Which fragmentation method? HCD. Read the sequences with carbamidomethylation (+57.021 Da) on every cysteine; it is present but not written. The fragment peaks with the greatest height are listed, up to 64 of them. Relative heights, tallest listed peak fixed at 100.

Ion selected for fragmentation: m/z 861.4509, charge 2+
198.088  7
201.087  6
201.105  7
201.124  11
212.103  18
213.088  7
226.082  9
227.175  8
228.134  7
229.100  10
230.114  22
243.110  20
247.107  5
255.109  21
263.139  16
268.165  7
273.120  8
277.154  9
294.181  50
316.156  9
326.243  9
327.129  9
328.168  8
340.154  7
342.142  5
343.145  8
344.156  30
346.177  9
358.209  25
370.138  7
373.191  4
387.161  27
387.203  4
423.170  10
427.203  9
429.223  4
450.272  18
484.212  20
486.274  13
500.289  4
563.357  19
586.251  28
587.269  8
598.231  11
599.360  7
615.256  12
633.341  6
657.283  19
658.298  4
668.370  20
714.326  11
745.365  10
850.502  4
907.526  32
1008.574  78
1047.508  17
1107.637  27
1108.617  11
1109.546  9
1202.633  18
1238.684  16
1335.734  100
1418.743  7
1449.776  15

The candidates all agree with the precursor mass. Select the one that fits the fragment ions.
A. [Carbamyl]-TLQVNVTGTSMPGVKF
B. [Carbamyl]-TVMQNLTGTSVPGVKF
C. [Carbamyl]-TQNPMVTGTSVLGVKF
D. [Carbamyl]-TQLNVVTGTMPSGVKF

C. The b and y ions that match come to 2 for A, 2 for B, 16 for C and 4 for D.

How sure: 0.99
Fragment assignments: 294.181 (y2) | 450.272 (y4) | 563.357 (y5) | 850.502 (y8) | 907.526 (y9) | 1008.574 (y10) | 1107.637 (y11) | 1238.684 (y12) | 1335.734 (y13) | 668.370 (y13++) | 1449.776 (y14) | 273.120 (b2) | 387.161 (b3) | 484.212 (b4) | 615.256 (b5) | 714.326 (b6) | 277.154 (y2-NH3) | 255.109 (b2-H2O) | 370.138 (b3-NH3) | 598.231 (b5-NH3) | 201.105 (internal PM-CO) | 201.124 (internal VT) | 212.103 (internal NP) | 229.100 (internal PM) | 243.110 (internal QN) | 328.168 (internal PMV) | 343.145 (internal NPM)